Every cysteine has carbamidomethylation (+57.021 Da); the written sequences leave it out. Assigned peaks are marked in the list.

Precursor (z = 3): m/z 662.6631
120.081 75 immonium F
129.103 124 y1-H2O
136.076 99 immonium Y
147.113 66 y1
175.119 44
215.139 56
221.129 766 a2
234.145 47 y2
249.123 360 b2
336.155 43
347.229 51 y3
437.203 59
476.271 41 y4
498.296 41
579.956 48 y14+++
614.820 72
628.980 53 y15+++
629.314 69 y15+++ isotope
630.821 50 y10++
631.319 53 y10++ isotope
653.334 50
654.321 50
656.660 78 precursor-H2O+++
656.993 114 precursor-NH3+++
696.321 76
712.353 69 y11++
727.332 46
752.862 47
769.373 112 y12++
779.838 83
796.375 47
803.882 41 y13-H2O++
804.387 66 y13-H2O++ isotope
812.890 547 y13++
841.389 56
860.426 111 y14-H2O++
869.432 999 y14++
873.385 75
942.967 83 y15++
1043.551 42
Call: TFLSNYYRDHNVELSK
How sure: 99%
Next best: none
PTMs: none
Theoretical neutral mass: 1984.9643 Da
Mass error: +1.6 ppm
Bond coverage: 10 of 15

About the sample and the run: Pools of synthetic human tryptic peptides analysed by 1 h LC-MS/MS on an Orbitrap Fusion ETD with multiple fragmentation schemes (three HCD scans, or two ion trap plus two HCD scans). Sample details: run type: standard. Precursor fragmentation: HCD. The peptides are synthetic standards.